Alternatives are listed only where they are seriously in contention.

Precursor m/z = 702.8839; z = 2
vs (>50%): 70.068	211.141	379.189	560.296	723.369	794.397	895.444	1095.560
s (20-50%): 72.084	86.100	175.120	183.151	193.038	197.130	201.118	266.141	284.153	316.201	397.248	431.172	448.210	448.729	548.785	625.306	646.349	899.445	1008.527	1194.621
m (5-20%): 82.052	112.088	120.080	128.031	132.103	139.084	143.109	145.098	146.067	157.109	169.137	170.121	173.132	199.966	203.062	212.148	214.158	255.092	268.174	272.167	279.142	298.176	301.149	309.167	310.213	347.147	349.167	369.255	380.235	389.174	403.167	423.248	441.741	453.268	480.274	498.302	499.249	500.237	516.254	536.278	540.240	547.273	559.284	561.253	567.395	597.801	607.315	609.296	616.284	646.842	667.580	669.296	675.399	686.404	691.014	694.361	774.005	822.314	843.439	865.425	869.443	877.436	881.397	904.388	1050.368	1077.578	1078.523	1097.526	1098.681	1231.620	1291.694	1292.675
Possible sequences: {"LPVSITAYHTFR": 0.99}
Modifications: none | Molecular formula: C66H101N17O17 | Theoretical neutral mass: 1403.7561 Da | Share of listed intensity explained: 52% | Protein's organism: Apis mellifera | Precursor neutral mass: 1403.753 Da | Order taken from the database: T10-F11
Ions assigned: 175.120 y1 | 423.248 y3 | 560.296 y4 | 723.369 y5 | 794.397 y6 | 895.444 y7 | 448.210 y7++ | 1008.527 y8 | 1095.560 y9 | 1194.621 y10 | 597.801 y10++ | 1291.694 y11 | 646.349 y11++ | 211.141 b2 | 310.213 b3 | 397.248 b4 | 157.109 y1-H2O | 389.174 y6-NH3++ | 877.436 y7-H2O | 1077.578 y9-H2O | 1078.523 y9-NH3 | 183.151 a2 | 369.255 a4 | 694.361 precursor-NH3++ | 169.137 int PV-CO | 197.130 int PV | 498.302 int PVSIT | 70.068 immonium P | 72.084 immonium V | 112.088 immonium R-NH3 | 120.080 immonium F | 212.148 b2 iso1 | 646.842 y11++ iso1

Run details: Sample source (organism): Apis mellifera. Sample conditions: material: sperm; time: adult male, 2-3 weeks after emergence; method: MudPIT, strong cation exchange then C18, Agilent QTOF. The digestion used trypsin.